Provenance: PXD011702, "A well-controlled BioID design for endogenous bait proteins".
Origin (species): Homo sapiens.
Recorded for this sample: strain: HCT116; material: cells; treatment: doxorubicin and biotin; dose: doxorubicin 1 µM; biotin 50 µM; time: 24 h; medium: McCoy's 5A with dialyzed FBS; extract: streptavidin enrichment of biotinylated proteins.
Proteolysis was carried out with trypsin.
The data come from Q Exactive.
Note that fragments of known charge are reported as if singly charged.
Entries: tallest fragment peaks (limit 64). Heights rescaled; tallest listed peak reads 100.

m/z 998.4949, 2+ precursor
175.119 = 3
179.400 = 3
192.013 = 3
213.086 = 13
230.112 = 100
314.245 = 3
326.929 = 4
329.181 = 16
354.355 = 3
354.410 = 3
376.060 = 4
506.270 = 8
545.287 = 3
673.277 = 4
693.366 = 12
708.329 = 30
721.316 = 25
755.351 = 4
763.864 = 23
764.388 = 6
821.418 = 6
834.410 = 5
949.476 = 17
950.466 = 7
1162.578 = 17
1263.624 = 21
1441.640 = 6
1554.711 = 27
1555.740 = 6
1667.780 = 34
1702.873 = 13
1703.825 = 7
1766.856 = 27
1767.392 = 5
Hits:
#1 ASHNIGIAM(+15.99)DTEQGLIVPN (prob. 90%)
Modifications: oxidation on M9
Calculated monoisotopic mass: 1994.9731 Da
Share of listed intensity explained: 61%
Protein: Lipoamide acyltransferase component of branched-chain alpha-keto acid dehydrogenase complex, mitochondrial (DBT, P11182)
Measured neutral mass: 1994.975 Da
Cleavage: one end was not made by the enzyme
Order taken from the database: A1-I7, M9-G14, P18-N19
Fragment matches:
* 230.11 = y(2)
* 1667.78 = b(16)
* 1766.86 = b(17)
* 1554.71 = b(15)
* 721.32 = b(14)^2
* 329.18 = y(3)
* 213.09 = y(2)-NH3
* 1702.87 = b(17)-CH4SO
* 693.37 = b(7)
* 1441.64 = b(14)
* 764.39 = b(8)
* 834.41 = b(16)^2